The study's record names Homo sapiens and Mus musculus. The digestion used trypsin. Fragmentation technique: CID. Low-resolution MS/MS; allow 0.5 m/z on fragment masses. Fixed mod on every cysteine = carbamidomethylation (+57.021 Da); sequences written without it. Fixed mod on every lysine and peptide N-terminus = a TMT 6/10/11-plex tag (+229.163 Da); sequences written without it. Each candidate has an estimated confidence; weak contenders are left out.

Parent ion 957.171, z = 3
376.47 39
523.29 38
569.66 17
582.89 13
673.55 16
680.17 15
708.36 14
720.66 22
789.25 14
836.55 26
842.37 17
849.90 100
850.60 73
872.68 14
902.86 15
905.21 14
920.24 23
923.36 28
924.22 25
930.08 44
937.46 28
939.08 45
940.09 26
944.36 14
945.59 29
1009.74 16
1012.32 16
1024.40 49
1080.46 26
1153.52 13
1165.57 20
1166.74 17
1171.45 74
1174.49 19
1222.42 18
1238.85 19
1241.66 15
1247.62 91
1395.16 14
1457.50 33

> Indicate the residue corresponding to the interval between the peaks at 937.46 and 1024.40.
gap=86.94; residue=serine (S); residue mass=87.03

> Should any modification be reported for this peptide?
No reportable modification.

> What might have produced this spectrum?
  ILIADSNNQCVQIFSNDGQFK 99%

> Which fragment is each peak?
y1 376.47
y2 523.29
b10^2 680.17
y4 708.36
y12^2 836.55
b6 842.37
b13^2 849.90
b14^2 923.36
y6 937.46
y7 1024.40
y8-H2O 1153.52
y8 1171.45
b19^2 1174.49
b20-H2O^2 1238.85
b20^2 1247.62
b11 1457.50

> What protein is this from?
Tripartite motif-containing protein 2 (TRIM2, Q9C040, Homo sapiens), residues 500 to 520; it is shared, with other genes numbering 1.

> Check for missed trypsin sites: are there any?
Missed cleavages: none.

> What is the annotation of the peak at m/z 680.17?
At m/z 680.17 the ion is b10^2, which denotes the first 10 residues (ILIADSNNQC), charge 2+.